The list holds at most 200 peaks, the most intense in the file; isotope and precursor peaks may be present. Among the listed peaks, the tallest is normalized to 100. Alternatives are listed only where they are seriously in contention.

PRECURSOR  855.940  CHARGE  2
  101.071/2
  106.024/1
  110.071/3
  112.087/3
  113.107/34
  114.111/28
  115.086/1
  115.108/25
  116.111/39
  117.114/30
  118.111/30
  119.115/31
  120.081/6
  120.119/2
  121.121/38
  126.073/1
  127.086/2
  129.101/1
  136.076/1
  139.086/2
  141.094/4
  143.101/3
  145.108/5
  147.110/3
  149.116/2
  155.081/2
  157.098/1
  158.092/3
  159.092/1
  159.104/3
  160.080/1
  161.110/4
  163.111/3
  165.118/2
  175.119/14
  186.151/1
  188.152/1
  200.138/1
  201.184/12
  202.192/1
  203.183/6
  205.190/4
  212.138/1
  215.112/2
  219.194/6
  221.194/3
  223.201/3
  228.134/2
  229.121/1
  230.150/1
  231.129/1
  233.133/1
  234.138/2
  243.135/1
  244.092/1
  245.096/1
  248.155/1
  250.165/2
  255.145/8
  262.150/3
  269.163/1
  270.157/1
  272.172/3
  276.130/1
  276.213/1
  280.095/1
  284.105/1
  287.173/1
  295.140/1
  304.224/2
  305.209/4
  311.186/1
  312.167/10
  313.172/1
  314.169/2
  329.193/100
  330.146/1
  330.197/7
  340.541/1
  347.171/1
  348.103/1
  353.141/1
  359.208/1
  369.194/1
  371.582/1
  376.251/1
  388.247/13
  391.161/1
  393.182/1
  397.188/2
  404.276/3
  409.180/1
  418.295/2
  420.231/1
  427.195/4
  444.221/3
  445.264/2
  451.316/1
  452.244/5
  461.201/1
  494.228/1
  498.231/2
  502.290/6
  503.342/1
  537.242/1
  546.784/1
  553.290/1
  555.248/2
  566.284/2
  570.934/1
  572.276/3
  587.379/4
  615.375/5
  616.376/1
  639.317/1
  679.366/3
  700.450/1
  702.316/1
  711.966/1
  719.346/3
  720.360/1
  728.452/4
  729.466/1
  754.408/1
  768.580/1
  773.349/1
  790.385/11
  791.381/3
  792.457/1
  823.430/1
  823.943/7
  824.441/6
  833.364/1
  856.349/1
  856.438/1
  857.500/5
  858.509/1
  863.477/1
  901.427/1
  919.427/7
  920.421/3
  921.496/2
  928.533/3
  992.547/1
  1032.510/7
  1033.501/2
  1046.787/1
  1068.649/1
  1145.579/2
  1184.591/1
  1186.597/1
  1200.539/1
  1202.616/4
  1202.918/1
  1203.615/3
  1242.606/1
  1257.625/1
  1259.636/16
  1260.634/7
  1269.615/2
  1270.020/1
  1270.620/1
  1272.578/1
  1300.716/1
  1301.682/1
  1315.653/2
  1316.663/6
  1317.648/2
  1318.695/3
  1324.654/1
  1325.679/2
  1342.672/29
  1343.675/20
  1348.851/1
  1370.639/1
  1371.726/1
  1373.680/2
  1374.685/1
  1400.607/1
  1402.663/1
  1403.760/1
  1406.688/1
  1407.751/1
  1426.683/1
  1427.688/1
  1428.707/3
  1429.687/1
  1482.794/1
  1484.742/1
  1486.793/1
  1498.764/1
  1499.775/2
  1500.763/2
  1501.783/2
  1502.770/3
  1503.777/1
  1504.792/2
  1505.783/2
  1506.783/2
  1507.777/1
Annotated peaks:
175.119: y1
272.172: y2
329.193: y3
444.221: y4
572.276: y5
719.346: y6
790.385: y7
919.427: y8
1032.510: y9
1145.579: y10
1202.616: y11
1259.636: y12
452.244: b1
566.284: b3
679.366: b4
792.457: b5
921.496: b6
992.547: b7
158.092: y1-NH3
255.145: y2-NH3
312.167: y3-NH3
427.195: y4-NH3
555.248: y5-NH3
702.316: y6-NH3
773.349: y7-NH3
901.427: y8-H2O
1184.591: y11-H2O
1242.606: y12-NH3
502.290: b3-CH4SO
615.375: b4-CH4SO
857.500: b6-CH4SO
928.533: b7-CH4SO
1318.695: b10-CH4SO
823.943: prec-CH4SO^2+
127.086: int. GP-CO
155.081: int. GP
228.134: int. GGL
243.135: int. LE
244.092: int. QD
314.169: int. LEA
347.171: int. AFQ
391.161: int. FQD
101.071: imm(Q)
112.087: imm(R-NH3)
113.107: reporter ion
114.111: reporter ion
115.108: reporter ion
116.111: reporter ion
117.114: reporter ion
118.111: reporter ion
119.115: reporter ion
120.119: reporter ion
121.121: reporter ion
313.172: y3-NH3 13C
330.197: y3 13C
616.376: b4-CH4SO 13C
824.441: prec-CH4SO^2+ 13C
858.509: b6-CH4SO 13C
1203.615: y11 13C
1260.634: y12 13C
Candidates, best first: {"[+304.2054]-M[+15.9949]GGLLEAFQDGPR": "99%"}
PTMs: an iTRAQ 8-plex tag on the N-terminus and oxidation on M1; Matched intensity: 65%; Bond coverage: 12 of 12; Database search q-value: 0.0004; Precursor neutral mass: 1709.865 Da

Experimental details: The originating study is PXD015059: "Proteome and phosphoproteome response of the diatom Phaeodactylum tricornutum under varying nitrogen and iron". Sample source (organism): Phaeodactylum tricornutum. Conditions of this sample: material: cells. Digestion: trypsin. Acquisition instrument: LTQ Orbitrap Velos.